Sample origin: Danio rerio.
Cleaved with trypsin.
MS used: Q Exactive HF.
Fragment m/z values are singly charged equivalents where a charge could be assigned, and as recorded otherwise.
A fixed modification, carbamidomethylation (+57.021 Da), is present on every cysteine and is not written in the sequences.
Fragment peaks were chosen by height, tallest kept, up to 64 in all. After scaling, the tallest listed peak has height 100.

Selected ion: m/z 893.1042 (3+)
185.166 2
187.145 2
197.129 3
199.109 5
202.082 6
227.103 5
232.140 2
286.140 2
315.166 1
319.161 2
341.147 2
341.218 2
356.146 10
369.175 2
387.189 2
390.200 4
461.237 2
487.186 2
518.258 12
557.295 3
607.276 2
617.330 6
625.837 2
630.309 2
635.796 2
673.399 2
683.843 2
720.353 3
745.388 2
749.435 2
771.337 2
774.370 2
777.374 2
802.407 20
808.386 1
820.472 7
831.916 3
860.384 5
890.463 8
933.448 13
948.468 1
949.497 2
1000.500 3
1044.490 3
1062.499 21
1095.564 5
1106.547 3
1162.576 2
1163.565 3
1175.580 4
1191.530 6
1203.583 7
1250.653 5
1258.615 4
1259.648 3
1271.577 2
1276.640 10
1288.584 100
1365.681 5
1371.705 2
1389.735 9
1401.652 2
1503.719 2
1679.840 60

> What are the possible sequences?
1. YKDEALGIGDITLPEEMGQVGAAGDK (confidence 99%)

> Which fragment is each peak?
mz,ion
199.109,internal PE-28
227.103,internal PE
286.140,internal IGD
319.161,y3
341.218,internal LGIG
356.146,internal PEE
387.189,internal GDIT
390.200,y4
461.237,y5
487.186,internal PEEM
518.258,y6
607.276,b5
617.330,y7
630.309,b12-17^2+
635.796,y13-18^2+
720.353,b6
745.388,y8
777.374,b7
802.407,y9
890.463,b8
933.448,y10
1044.490,b10-18
1062.499,b10
1175.580,b11
1191.530,y12
1258.615,b12-18
1271.577,y13-17
1276.640,b12
1288.584,y13
1371.705,b13-18
1389.735,b13
1401.652,y14

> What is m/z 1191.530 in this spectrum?
Assignment for m/z 1191.530: y12, i.e. the last 12 residues (EEMGQVGAAGDK), charge 1+.